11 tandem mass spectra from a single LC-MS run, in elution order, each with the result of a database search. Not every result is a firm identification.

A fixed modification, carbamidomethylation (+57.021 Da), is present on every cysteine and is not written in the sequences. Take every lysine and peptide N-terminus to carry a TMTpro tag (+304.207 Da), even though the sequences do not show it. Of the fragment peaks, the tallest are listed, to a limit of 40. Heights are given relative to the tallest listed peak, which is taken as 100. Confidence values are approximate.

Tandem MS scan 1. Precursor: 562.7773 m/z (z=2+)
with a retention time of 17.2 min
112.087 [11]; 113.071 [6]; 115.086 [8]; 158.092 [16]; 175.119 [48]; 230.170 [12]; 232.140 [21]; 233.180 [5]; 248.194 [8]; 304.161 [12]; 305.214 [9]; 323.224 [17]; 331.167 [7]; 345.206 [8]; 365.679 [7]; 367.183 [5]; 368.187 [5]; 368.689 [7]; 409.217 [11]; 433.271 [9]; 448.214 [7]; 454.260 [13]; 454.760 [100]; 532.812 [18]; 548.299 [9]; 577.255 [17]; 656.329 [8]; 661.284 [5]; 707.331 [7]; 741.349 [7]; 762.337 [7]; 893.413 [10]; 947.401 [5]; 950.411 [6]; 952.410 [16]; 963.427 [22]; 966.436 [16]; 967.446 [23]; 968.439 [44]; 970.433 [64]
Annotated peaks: immonium R-NH3 112.087; y1-NH3 158.092; y1 175.119; y2 232.140; tag ion 305.214; b1 433.271; y4 448.214; b2 548.299; y5 577.255; b5 893.413
Best hit: QDESEGR (confidence 75%)
Measured neutral mass: 1123.540 Da

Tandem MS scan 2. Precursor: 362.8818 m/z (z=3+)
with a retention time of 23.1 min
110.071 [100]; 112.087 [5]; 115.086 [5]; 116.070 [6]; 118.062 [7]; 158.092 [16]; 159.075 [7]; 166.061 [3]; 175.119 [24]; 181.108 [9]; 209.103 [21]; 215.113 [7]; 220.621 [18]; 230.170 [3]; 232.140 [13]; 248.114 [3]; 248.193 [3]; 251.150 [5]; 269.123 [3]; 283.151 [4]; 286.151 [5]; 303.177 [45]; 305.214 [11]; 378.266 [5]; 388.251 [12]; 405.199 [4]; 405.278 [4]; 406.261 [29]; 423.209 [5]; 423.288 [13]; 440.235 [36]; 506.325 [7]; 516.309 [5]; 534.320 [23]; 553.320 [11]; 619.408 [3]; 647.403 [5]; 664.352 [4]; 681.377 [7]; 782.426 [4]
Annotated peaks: none made
Best hit: unidentified
Measured neutral mass: 1085.624 Da

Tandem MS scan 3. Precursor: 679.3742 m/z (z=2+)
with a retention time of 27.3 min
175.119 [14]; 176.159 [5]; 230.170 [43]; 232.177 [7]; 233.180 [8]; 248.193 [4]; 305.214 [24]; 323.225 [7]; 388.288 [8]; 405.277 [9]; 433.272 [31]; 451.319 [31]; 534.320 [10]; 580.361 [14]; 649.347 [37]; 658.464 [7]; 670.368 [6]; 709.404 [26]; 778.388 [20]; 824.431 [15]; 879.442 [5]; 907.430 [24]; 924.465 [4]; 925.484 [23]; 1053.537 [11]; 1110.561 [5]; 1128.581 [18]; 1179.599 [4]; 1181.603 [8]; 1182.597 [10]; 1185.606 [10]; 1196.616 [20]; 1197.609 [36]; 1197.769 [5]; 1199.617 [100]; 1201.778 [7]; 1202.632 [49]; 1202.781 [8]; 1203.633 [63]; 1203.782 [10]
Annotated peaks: tag ion 305.214; y1 451.319; y2 580.361; b4 649.347; prec-H2O++ 670.368; y3 709.404; b5 778.388; a6 879.442; b6 907.430
Best hit: GSAEEEK (confidence 35%)
Measured neutral mass: 1356.734 Da

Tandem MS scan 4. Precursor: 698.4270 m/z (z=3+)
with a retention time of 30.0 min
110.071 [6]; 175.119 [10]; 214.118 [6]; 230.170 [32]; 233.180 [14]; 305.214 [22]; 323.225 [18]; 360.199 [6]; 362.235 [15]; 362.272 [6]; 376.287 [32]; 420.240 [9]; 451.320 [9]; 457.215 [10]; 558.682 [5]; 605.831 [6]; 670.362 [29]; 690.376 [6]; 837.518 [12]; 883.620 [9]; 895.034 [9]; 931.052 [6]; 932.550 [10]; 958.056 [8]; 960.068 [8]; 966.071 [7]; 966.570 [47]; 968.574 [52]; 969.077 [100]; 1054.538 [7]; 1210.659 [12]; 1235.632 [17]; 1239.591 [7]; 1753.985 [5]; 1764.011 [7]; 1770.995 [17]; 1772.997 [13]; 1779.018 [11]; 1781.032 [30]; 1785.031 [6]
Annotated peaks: tag ion 305.214; b1 420.240; y1 451.320; y6+++ 558.682; b5++ 605.831; y6++ 837.518; y2 883.620; b5 1210.659
Best hit: DKNEDKK (confidence 60%)
Measured neutral mass: 2092.259 Da

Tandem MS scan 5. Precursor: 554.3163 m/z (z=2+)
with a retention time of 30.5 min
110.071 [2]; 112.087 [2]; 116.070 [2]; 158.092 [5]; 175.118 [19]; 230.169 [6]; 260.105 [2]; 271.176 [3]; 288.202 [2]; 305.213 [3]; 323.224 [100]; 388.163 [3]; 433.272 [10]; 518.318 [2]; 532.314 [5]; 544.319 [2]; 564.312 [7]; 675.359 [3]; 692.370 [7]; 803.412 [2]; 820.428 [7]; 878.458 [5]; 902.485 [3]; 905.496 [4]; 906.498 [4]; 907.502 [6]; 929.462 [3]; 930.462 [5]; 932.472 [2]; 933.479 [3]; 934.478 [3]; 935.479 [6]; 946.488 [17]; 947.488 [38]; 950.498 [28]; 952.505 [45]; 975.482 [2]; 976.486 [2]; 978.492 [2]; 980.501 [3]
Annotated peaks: none made
Best hit: unknown
Measured neutral mass: 1106.618 Da

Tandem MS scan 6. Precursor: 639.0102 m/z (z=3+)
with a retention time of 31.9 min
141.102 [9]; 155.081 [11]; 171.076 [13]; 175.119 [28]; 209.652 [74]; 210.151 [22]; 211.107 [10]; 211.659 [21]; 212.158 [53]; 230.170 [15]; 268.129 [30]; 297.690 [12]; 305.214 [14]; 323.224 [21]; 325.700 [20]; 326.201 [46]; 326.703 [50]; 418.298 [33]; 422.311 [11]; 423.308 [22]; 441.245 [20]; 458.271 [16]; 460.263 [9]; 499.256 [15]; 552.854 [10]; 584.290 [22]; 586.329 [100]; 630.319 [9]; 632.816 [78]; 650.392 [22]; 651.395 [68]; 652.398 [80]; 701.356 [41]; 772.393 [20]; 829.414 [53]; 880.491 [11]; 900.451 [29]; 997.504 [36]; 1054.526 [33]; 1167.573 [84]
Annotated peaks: none made
Best hit: none found
Measured neutral mass: 1914.009 Da

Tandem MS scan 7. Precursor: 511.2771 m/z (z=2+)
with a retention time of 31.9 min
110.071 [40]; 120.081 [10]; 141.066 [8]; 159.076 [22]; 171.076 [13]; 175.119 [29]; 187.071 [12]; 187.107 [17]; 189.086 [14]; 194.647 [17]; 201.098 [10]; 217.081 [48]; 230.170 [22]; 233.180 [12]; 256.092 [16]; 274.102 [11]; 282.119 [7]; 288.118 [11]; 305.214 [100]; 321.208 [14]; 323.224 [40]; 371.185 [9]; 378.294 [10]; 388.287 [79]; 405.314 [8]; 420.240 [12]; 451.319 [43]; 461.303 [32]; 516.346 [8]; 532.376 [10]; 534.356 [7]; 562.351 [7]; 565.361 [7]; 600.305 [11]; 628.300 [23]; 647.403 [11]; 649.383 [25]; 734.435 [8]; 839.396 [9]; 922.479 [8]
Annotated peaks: none made
Best hit: no reliable match
Measured neutral mass: 1020.540 Da

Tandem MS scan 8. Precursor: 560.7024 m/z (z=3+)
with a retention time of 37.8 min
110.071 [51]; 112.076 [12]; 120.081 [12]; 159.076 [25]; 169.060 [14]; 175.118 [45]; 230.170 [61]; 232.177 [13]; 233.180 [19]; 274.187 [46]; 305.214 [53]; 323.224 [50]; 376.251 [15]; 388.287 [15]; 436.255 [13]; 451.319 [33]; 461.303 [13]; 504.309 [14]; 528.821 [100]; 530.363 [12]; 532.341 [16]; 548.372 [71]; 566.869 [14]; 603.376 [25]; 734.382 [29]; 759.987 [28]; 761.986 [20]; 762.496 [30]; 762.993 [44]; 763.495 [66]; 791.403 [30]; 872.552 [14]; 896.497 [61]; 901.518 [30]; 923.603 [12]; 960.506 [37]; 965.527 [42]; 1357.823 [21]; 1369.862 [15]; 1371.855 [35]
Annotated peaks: tag ion 305.214; y1 451.319; y2-H2O 530.363; b2 532.341; y2 548.372; b5++ 566.869; b3 603.376
Best hit: VQAKPPK (confidence 60%)
Measured neutral mass: 1679.085 Da

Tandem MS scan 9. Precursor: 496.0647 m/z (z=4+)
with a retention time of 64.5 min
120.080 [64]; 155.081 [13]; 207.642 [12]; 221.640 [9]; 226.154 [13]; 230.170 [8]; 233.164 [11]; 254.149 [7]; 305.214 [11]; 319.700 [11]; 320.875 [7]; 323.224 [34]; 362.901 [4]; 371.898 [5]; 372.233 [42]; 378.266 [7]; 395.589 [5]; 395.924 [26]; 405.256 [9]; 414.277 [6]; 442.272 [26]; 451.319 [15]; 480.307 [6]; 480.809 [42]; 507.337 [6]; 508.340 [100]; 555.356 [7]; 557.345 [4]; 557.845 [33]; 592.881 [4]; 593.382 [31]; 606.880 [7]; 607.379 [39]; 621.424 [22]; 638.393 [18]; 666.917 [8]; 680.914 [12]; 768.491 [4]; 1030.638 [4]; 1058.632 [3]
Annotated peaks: none made
Best hit: unidentified
Measured neutral mass: 1980.230 Da

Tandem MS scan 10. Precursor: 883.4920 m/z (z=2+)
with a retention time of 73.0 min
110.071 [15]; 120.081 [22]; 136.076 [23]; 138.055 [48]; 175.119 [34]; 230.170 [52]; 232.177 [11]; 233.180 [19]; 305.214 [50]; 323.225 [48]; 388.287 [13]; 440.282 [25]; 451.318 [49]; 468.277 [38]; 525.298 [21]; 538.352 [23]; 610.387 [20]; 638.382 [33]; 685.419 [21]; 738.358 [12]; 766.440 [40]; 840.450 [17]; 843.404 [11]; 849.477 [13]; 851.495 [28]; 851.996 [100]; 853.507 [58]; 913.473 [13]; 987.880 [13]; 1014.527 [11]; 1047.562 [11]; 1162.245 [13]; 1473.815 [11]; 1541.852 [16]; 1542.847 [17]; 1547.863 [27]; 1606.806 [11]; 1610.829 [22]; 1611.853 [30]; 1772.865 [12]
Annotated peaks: immonium F 120.081; immonium Y 136.076; tag ion 305.214; a1 440.282; y1 451.318; b1 468.277; b2 525.298; y2 538.352; a3 610.387; b3 638.382; y3 685.419; b4 766.440; b5-CH4SO 849.477; prec-CH4SO++ 851.495; y5 853.507; b5 913.473
Best hit: YGIQM(+15.99)PAFSK (confidence 98%)
Modified residues: oxidation on M5
Species: Homo sapiens
Measured neutral mass: 1764.969 Da

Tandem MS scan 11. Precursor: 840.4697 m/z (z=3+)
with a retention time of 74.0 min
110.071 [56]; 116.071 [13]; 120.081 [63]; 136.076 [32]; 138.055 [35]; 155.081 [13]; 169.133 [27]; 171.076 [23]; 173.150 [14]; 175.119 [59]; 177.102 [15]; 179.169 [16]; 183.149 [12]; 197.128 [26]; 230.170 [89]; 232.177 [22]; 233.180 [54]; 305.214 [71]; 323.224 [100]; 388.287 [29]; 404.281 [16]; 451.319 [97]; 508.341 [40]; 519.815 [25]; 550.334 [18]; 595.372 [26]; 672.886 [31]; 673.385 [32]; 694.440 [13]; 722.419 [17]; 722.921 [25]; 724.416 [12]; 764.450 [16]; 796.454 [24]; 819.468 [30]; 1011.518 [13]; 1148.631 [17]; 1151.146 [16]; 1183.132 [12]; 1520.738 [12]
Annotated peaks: none made
Best hit: unknown
Measured neutral mass: 2518.387 Da

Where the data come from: The specimen is from Homo sapiens. Digested with trypsin. Acquired on Orbitrap Exploris 480 with HCD.